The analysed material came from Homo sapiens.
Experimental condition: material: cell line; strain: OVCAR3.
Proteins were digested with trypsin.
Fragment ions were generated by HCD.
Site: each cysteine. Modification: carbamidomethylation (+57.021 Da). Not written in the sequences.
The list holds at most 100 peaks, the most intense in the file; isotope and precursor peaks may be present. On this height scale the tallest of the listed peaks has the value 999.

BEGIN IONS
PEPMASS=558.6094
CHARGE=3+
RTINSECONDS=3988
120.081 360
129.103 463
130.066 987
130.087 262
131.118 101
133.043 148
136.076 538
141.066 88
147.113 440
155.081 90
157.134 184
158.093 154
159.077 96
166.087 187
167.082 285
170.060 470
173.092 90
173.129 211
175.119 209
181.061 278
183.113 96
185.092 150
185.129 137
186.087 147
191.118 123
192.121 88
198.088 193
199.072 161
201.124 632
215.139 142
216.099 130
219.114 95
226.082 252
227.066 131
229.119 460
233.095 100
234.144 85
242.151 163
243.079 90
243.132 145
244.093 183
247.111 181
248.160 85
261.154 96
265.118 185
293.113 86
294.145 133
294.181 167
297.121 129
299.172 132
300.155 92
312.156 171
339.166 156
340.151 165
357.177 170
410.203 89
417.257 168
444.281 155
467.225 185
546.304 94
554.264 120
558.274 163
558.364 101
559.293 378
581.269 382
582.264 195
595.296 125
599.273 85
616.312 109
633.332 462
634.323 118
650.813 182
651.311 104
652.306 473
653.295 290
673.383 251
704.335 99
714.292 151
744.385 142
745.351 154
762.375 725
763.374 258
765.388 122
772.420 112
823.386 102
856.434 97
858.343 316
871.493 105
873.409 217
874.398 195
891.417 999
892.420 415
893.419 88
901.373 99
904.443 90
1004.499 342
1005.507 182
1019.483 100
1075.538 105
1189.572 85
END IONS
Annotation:
y1-H2O	129.10
y1-NH3	130.09
y1	147.11
a2	216.10
b2-H2O	226.08
b2-NH3	227.07
b2	244.09
y2	261.15
internal NAL	299.17
b3-H2O	339.17
b3-NH3	340.15
b3	357.18
y3	417.26
b4-H2O	467.23
y4	546.30
b5-H2O	581.27
y10 2+	595.30
b5	599.27
y5-NH3	616.31
y5	633.33
y11-NH3 2+	650.81
y11-NH3 2+ 13C	651.31
b6-H2O	652.31
b6-NH3	653.30
y6-NH3	745.35
y6	762.38
y6 13C	763.37
b7-H2O	765.39
y7-H2O	873.41
y7-NH3	874.40
y7	891.42
y7 13C	892.42
y7 13C2	893.42
y8	1004.50
y8 13C	1005.51
y9	1075.54
y10	1189.57
Ranked matches:
* QDLQNALEESERNK - 99%
Molecular formula: C67H112N22O28 | Explained intensity: 44% | Protein's organism: Homo sapiens | Measured neutral mass: 1672.806 Da | Order not shown by the fragments: Q1-D2